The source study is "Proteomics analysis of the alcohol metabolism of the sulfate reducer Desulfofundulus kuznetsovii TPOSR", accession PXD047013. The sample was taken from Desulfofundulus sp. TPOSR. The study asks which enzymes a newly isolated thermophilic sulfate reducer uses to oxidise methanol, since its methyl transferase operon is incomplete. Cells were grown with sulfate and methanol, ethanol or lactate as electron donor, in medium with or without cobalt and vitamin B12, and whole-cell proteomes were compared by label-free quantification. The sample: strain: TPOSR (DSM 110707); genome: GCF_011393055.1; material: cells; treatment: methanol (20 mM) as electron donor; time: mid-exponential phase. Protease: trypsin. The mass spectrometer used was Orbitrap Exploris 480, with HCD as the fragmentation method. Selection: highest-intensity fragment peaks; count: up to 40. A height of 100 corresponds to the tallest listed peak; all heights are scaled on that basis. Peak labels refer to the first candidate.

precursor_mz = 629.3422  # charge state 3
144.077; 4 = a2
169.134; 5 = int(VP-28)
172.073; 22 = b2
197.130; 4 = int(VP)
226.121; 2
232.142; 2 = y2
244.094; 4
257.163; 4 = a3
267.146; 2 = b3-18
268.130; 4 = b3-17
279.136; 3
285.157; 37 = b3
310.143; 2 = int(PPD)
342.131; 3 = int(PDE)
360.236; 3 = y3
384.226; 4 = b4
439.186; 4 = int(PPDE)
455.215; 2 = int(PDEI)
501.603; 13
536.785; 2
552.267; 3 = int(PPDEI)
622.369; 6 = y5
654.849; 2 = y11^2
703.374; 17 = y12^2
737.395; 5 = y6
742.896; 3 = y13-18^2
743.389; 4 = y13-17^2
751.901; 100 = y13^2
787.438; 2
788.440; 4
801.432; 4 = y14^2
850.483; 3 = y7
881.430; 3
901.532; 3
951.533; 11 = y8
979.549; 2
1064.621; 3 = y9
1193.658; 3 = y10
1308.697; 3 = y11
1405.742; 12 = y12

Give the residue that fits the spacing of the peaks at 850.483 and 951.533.
Gap: 101.050 | Match: threonine (T) | Residue mass: 101.048

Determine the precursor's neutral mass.
1885.005 Da; that is (m/z − 1.00728) times 3.

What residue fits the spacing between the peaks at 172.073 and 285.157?
For a gap of 113.084, the match is leucine or isoleucine (L/I), with residue mass 113.084.

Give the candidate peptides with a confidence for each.
NGIVPPDEITLDYVKGR [0.99]

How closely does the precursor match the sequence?
The computed m/z is 629.3388; the error is therefore +5.4 ppm.

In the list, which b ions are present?
b2, b3 and b4.